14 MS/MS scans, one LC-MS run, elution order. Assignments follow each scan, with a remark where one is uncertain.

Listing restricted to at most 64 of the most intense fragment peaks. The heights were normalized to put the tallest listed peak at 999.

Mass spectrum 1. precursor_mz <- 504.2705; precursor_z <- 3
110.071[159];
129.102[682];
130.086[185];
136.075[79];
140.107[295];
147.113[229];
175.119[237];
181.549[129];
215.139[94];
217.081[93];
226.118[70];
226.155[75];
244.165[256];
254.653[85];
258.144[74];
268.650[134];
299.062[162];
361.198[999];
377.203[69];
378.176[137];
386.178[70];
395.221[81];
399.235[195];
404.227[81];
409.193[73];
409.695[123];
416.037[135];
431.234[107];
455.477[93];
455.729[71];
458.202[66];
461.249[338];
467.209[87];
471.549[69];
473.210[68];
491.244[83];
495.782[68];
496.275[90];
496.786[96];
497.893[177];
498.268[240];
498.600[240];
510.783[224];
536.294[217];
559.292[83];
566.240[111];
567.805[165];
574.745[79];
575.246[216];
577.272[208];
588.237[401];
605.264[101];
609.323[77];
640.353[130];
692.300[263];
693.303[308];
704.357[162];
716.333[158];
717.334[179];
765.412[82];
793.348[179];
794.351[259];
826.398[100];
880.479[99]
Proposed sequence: RLEHSK(+56.03)NVNTEK, 0.90
Identified fragments: imm. H = 110.071, y1-H2O = 129.102, y1-NH3 = 130.086, y1 = 147.113, y2-H2O = 258.144, b4²⁺ = 268.650, y3 = 377.203, b6-H2O²⁺ = 395.221, b3 = 399.235, b6²⁺ = 404.227, b7²⁺ = 461.249, y4 = 491.244, precursor-H2O³⁺ = 498.268, precursor-NH3³⁺ = 498.600, b8²⁺ = 510.783, b4 = 536.294, b9-NH3²⁺ = 559.292, b9²⁺ = 567.805, b10-H2O²⁺ = 609.323, y6 = 704.357

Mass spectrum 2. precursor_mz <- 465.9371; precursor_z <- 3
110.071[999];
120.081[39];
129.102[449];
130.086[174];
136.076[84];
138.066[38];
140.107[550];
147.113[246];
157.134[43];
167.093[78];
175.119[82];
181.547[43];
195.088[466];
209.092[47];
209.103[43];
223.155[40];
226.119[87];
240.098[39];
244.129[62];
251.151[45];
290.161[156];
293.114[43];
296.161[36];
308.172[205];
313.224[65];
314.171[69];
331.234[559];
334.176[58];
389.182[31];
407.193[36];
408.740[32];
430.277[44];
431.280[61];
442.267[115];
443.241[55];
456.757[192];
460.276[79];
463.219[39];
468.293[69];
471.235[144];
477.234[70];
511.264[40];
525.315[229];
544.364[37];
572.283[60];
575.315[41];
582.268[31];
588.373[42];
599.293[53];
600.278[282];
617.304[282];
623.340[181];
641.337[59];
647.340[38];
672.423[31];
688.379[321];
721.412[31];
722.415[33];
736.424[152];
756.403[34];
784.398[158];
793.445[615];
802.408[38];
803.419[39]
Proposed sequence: not identified

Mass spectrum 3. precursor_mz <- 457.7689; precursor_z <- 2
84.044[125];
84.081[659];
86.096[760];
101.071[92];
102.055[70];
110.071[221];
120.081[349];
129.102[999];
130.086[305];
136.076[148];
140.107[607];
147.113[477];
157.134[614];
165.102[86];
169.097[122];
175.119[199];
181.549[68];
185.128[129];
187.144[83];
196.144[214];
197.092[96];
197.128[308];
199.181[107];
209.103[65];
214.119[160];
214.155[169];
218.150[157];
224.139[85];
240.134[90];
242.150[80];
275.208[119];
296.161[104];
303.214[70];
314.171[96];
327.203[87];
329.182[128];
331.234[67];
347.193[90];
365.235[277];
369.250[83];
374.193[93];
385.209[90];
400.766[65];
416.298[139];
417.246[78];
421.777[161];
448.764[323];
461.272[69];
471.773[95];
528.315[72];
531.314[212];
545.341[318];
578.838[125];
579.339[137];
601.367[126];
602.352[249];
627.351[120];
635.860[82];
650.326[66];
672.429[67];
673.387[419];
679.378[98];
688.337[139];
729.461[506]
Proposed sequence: QLAAK(+56.03)EAK, 0.90
Identified fragments: imm. E-H2O = 84.044, imm. K-NH3 = 84.081, imm. L/I = 86.096, a1 = 101.071, imm. E = 102.055, y1-H2O = 129.102, y1-NH3 = 130.086, y1 = 147.113, a2 = 214.155, y2 = 218.150, b2-H2O = 224.139, b2 = 242.150, b3-NH3 = 296.161, internal AAK(+56.03) = 327.203, y3-H2O = 329.182, y3 = 347.193, internal AK(+56.03)E = 385.209, precursor-H2O²⁺ = 448.764, y4 = 531.314, y5 = 602.352, y6 = 673.387, b6-H2O = 679.378

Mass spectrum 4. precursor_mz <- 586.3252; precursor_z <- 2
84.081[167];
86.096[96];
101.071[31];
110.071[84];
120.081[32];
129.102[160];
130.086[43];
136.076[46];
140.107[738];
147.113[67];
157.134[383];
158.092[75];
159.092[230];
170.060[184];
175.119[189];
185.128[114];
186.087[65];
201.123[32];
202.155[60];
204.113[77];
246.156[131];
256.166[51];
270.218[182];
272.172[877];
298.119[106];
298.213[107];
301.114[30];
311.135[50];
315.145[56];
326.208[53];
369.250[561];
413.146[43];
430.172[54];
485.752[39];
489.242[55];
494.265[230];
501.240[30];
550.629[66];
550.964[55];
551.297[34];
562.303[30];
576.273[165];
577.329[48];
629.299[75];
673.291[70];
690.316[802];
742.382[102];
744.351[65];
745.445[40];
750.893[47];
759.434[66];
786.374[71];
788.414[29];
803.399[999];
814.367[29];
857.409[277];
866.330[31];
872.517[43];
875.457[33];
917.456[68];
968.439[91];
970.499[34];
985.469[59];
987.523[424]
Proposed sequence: ALK(+56.03)LNSNEAR, 0.90
Identified fragments: imm. L/I = 86.096, a2 = 157.134, y1-NH3 = 158.092, y1 = 175.119, b2 = 185.128, y2 = 246.156, internal LK(+56.03)-CO = 270.218, internal LK(+56.03) = 298.213, b3 = 369.250, y8-NH3²⁺ = 485.752, y4 = 489.242, y8²⁺ = 494.265, y5 = 576.273, y6-NH3 = 673.291, y6 = 690.316, y7-NH3 = 786.374, y7 = 803.399, y8-NH3 = 970.499, y8 = 987.523

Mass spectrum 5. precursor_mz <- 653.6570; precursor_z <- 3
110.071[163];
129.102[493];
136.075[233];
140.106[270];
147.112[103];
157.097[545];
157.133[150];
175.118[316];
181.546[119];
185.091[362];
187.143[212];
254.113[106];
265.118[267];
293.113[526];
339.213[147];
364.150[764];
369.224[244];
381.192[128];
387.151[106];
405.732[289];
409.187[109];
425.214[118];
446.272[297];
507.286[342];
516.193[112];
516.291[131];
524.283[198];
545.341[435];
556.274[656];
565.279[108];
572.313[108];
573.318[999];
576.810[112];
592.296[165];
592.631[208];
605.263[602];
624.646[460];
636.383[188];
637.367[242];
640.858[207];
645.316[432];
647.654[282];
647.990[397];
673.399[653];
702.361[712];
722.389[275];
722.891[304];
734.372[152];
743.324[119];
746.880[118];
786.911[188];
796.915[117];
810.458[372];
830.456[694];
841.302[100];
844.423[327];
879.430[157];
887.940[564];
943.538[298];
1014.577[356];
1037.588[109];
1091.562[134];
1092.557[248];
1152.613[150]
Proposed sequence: SPSDEYKDNLHQVSK(+56.03)R, 0.90
Identified fragments: imm. H = 110.071, imm. Y = 136.075, a2 = 157.097, y1 = 175.118, b2 = 185.091, b3-H2O = 254.113, b4 = 387.151, y6²⁺ = 405.732, y3 = 446.272, b5 = 516.193, y4 = 545.341, y9²⁺ = 576.810, y14³⁺ = 592.296, y14³⁺ isotope = 592.631, y15³⁺ = 624.646, y10²⁺ = 640.858, precursor-H2O³⁺ = 647.654, precursor-H2O³⁺ isotope = 647.990, y5 = 673.399, y11²⁺ = 722.389, y11²⁺ isotope = 722.891, y12²⁺ = 786.911, y6 = 810.458, y13²⁺ = 844.423, y14-NH3²⁺ = 879.430, y14²⁺ = 887.940, y8 = 1037.588, y9 = 1152.613

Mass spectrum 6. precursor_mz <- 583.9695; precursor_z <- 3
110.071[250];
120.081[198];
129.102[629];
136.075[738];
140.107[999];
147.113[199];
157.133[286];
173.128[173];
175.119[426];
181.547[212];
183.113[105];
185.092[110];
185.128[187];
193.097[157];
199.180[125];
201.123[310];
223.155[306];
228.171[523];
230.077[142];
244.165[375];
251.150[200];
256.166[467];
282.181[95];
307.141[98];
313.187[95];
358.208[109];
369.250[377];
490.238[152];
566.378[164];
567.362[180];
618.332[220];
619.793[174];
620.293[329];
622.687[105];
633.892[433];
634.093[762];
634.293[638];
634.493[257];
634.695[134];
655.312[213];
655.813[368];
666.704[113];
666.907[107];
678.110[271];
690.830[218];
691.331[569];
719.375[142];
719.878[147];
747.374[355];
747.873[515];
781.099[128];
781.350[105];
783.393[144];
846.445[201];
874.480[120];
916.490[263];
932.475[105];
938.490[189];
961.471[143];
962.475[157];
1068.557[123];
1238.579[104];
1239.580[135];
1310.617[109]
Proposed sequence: K(+56.03)ALAAGGYDVEKNNSR picked at isotope +1, 0.70; or other, 0.30
Identified fragments: imm. Y = 136.075, a1 = 157.133, y1 = 175.119, b3²⁺ = 185.128, a2 = 228.171, b2 = 256.166, b7²⁺ = 313.187, b3 = 369.250, y4 = 490.238, y5 = 618.332, y11²⁺ = 619.793, y11²⁺ isotope = 620.293, y12²⁺ = 655.312, y12²⁺ isotope = 655.813, y13²⁺ = 690.830, y13²⁺ isotope = 691.331, y6 = 747.374, y7 = 846.445, y8 = 961.471, y8 isotope = 962.475, y11 = 1238.579, y11 isotope = 1239.580

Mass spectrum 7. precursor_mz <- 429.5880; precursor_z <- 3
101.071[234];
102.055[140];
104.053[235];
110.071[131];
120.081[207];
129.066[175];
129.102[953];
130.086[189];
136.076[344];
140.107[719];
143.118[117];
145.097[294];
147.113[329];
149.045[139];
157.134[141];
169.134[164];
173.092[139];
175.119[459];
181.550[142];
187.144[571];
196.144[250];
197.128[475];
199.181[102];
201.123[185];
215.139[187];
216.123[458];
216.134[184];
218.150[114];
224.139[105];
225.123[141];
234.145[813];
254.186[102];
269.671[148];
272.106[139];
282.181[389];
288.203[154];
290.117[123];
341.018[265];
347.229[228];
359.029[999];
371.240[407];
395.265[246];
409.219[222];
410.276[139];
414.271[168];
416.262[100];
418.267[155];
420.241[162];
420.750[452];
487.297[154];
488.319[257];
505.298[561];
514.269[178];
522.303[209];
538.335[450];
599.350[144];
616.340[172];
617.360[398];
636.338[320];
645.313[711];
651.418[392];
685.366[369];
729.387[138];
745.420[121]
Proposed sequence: GAKPK(+56.03)LMSAISK, 0.90
Identified fragments: a2 = 101.071, imm. M = 104.053, b3-H2O²⁺ = 120.081, b2 = 129.066, y1-H2O = 129.102, y1-NH3 = 130.086, y1 = 147.113, y4-NH3²⁺ = 201.123, y2-H2O = 216.134, y2 = 234.145, b5²⁺ = 269.671, internal MSA-H2O = 272.106, internal MSA = 290.117, y3 = 347.229, internal PK(+56.03)L = 395.265, internal KPK(+56.03) = 410.276, y4 = 418.267, y5 = 505.298, b5 = 538.335, y6 = 636.338, b6 = 651.418

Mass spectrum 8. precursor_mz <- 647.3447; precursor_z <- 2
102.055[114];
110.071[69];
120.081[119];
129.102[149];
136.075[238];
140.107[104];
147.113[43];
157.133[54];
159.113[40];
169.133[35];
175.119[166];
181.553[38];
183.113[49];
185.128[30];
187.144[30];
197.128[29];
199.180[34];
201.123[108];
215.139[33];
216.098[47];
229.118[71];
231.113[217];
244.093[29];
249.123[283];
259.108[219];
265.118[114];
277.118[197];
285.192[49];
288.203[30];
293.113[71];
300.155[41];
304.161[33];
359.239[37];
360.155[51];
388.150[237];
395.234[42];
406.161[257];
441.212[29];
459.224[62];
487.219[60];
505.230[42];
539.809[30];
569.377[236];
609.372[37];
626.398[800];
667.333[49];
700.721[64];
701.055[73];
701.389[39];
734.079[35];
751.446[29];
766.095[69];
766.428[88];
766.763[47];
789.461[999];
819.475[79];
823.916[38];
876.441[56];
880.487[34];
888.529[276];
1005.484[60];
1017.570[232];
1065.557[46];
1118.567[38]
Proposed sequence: EFEVYGPIK(+56.03)R, 0.90
Identified fragments: a1 = 102.055, imm. F = 120.081, imm. Y = 136.075, y1 = 175.119, internal EV-CO = 201.123, internal EV = 229.118, a2 = 249.123, b2-H2O = 259.108, b2 = 277.118, y2 = 359.239, b3-H2O = 388.150, y6²⁺ = 395.234, b3 = 406.161, b4-H2O = 487.219, b4 = 505.230, y4 = 569.377, y5-NH3 = 609.372, y5 = 626.398, y6 = 789.461, y7 = 888.529, y8 = 1017.570

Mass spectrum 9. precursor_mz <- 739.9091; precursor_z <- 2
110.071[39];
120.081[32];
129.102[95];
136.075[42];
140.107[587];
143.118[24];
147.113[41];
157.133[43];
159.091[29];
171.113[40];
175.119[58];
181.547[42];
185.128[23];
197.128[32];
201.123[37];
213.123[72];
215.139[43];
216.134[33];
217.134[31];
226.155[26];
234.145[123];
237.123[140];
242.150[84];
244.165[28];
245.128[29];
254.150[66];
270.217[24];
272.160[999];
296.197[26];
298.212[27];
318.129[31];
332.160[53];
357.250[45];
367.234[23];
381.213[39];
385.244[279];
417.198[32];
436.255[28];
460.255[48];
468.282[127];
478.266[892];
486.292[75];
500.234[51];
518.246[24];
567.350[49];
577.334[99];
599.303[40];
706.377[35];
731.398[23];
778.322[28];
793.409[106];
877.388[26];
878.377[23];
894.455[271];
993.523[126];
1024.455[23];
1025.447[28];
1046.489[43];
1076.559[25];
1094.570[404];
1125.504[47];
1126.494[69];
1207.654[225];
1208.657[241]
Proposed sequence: SK(+56.03)ITVTSEVPFSK, 0.90
Identified fragments: imm. F = 120.081, y1-H2O = 129.102, y1 = 147.113, internal VP = 197.128, internal TV = 201.123, internal IT = 215.139, y2-H2O = 216.134, internal PF-CO = 217.134, y2 = 234.145, a2 = 244.165, internal PF = 245.128, b2-H2O = 254.150, internal K(+56.03)I-CO = 270.217, b2 = 272.160, internal K(+56.03)I = 298.212, internal TSE = 318.129, internal PFS = 332.160, a3 = 357.250, b3-H2O = 367.234, y3 = 381.213, b3 = 385.244, internal VTSE = 417.198, y4-H2O = 460.255, b4-H2O = 468.282, y4 = 478.266, b4 = 486.292, b5-H2O = 567.350, y5 = 577.334, y6 = 706.377, precursor-NH3²⁺ = 731.398, y7 = 793.409, y8 = 894.455, y9 = 993.523, y10-H2O = 1076.559, y10 = 1094.570, y11 = 1207.654, y11 isotope = 1208.657

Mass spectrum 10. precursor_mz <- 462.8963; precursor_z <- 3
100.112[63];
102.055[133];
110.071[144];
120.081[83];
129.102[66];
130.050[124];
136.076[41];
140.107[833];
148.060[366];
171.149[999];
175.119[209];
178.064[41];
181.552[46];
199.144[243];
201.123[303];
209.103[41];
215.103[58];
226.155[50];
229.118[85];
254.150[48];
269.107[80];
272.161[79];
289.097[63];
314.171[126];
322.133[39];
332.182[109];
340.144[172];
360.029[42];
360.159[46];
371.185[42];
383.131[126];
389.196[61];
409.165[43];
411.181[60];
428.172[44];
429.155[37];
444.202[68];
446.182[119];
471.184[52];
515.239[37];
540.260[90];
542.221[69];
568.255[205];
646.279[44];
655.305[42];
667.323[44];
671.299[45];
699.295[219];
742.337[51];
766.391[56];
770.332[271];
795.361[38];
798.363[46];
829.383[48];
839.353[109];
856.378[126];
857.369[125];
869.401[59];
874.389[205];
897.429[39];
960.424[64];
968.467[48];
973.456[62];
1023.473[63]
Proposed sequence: VVDLMAHMASK(+56.03)E, 0.90
Identified fragments: imm. E = 102.055, imm. H = 110.071, y1-H2O = 130.050, y1 = 148.060, a2 = 171.149, b2 = 199.144, b3 = 314.171, y2 = 332.182, internal MAH = 340.144, internal DLM = 360.159, internal AHMA = 411.181, internal MAHM = 471.184, b7 = 766.391, y7 = 829.383, b8 = 897.429, y8 = 960.424, b9 = 968.467

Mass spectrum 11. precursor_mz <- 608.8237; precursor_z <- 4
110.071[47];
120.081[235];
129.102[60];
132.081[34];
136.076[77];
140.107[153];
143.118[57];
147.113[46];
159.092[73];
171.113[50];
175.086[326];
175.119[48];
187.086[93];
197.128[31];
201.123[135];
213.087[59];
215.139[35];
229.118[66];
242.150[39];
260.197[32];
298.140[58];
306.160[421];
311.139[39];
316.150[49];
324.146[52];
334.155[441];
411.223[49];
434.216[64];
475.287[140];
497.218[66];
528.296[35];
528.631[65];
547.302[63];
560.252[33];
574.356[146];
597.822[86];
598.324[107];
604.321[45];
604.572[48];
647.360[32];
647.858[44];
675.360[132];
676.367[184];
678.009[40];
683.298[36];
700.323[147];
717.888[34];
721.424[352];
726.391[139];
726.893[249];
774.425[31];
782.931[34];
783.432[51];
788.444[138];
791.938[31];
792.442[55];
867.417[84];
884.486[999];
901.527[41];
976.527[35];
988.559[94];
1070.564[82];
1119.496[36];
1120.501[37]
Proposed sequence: HWMLDK(+56.03)LTGVFAPRPSTGPHK picked at isotope +1, 0.40; or other, 0.60
Identified fragments: imm. H = 110.071, imm. F = 120.081, y1-H2O = 129.102, y1 = 147.113, imm. W = 159.092, b2 = 324.146, b6²⁺ = 434.216, y11²⁺ = 597.822, y11²⁺ isotope = 598.324, precursor-NH3⁴⁺ = 604.321, precursor-NH3⁴⁺ isotope = 604.572, y12²⁺ = 647.360, y12²⁺ isotope = 647.858, b5 = 683.298, y14²⁺ = 726.391, y14²⁺ isotope = 726.893, y15-NH3²⁺ = 774.425, y15²⁺ = 782.931, y15²⁺ isotope = 783.432, b6 = 867.417, y9 = 976.527

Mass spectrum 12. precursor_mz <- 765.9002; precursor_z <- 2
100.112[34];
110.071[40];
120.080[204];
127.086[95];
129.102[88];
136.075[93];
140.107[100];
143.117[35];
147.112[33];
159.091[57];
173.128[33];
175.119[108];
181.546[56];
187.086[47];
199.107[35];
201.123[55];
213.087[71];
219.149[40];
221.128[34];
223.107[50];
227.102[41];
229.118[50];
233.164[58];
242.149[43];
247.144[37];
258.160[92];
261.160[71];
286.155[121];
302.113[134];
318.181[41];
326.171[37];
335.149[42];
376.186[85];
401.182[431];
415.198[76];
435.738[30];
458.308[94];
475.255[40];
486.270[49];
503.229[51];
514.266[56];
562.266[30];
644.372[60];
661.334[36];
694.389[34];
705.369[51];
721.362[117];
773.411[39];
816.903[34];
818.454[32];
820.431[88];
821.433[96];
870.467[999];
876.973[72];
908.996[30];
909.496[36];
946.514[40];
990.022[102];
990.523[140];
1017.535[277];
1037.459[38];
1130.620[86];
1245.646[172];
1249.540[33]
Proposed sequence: VWDLFPEADK(+56.03)VR, 0.90
Identified fragments: imm. F = 120.080, imm. W = 159.091, y1 = 175.119, internal PE-CO = 199.107, internal DL-CO = 201.123, internal PE = 227.102, internal DL = 229.118, internal LF-CO = 233.164, a2 = 258.160, internal LF = 261.160, b2 = 286.155, internal WD = 302.113, internal DLF = 376.186, b3 = 401.182, internal WDL = 415.198, y7²⁺ = 435.738, y3 = 458.308, a4 = 486.270, b4 = 514.266, internal WDLF = 562.266, y5 = 644.372, b5 = 661.334, y6 = 773.411, y7 = 870.467, y8 = 1017.535, y9 = 1130.620, y10 = 1245.646

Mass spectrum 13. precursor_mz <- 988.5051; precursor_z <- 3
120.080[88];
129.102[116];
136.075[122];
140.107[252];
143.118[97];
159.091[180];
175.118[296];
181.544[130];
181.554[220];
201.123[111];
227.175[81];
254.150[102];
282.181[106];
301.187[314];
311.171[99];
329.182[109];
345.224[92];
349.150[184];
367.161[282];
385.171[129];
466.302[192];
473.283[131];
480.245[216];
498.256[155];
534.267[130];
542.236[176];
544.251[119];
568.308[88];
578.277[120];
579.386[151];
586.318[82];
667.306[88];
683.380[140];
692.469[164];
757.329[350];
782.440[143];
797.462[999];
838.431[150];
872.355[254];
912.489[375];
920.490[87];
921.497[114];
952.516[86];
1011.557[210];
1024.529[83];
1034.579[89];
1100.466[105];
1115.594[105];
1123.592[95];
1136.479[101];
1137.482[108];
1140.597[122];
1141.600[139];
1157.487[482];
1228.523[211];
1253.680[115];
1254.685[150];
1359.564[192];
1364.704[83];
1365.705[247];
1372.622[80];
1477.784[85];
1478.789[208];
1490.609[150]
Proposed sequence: GTGIVSAPVPK(+56.03)K(+56.03)LLMMAGIDDC(+57.02)YTSAR, 0.40; or other, 0.60
Identified fragments: imm. Y = 136.075, y1 = 175.118, a4 = 301.187, b4-H2O = 311.171, b4 = 329.182, internal PK(+56.03)K(+56.03) = 466.302, b7-H2O = 568.308, internal PK(+56.03)K(+56.03)L = 579.386, b7 = 586.318, internal PK(+56.03)K(+56.03)LL = 692.469, y6 = 757.329, b9 = 782.440, y7 = 872.355, y9 = 1100.466, y10 = 1157.487, y11 = 1228.523, y12 = 1359.564, y24-H2O²⁺ = 1365.705, y13 = 1490.609

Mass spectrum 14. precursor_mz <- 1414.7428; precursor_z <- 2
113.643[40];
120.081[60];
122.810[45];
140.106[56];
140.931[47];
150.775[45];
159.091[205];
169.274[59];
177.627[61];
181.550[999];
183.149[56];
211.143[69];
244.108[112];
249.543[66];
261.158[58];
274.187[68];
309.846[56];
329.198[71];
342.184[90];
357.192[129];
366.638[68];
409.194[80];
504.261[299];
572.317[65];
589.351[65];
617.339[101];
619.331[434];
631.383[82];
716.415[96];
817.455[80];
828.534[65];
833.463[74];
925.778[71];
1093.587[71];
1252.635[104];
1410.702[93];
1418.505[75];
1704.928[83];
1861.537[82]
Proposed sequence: FLWGIVTPLATAFGTSSSSATLPLMMK picked at isotope +1, 0.90
Identified fragments: imm. F = 120.081, imm. W = 159.091, b2 = 261.158, internal PLM = 342.184, internal LWG = 357.192, y3 = 409.194, b4 = 504.261, a5 = 589.351, b5 = 617.339, y5 = 619.331, b6 = 716.415, b7 = 817.455, y7 = 833.463, y12 = 1252.635, y14 = 1410.702

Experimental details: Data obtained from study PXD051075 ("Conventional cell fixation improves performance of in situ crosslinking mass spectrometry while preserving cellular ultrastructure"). The study covers Escherichia coli and Homo sapiens. Sample conditions: strain: A549; material: cells; treatment: 4% formaldehyde fixation; dose: 1 mM labeling reagent; time: 30 min labeling; medium: Ham's F-12K with 10% FBS. Digestion was done with trypsin. Instrument: Orbitrap Eclipse, HCD.